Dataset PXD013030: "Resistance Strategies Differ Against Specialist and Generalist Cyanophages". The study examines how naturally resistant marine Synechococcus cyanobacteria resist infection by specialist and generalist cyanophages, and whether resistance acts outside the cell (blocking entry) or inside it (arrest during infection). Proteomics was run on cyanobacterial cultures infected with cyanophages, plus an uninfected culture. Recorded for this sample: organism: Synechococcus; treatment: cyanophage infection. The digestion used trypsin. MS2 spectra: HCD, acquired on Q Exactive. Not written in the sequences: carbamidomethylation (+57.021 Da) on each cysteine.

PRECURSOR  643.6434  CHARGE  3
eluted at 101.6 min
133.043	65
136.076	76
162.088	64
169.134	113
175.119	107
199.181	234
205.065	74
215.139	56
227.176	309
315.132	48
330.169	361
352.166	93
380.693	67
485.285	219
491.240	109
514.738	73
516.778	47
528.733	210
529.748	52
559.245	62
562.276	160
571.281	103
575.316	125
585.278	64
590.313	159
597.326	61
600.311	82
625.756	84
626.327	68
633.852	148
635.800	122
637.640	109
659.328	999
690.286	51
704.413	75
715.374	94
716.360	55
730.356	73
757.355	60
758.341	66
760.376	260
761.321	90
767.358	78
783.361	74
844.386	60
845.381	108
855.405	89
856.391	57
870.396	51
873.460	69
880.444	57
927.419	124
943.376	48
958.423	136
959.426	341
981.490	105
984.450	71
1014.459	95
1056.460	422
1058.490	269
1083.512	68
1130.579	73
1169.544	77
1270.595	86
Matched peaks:
ion	m/z
y1	175.119
y4	491.240
y5	562.276
y6	659.328
y6++	330.169
y7	760.376
y7++	380.693
y8	873.460
b5	571.281
b7	783.361
b8	870.396
b9	927.419
b10	1056.460
b10++	528.733
b11	1169.544
b11++	585.278
b12	1270.595
b12++	635.800
precursor-H2O+++	637.640
internal-LT	215.139
What it could be: {"LGERDPDSGELTPAGMQR": "confident, 99%"}
Mods: none; Elemental formula: C78H129N25O30S; Matched intensity: 45%; Bond coverage: 10 of 17
Likely co-fragmented peptide: LLVNDEDPNVR, 2+, precursor 642.33. Ions: b2 227.176, y4 485.285, y5 600.311, y7 844.386, y8 958.423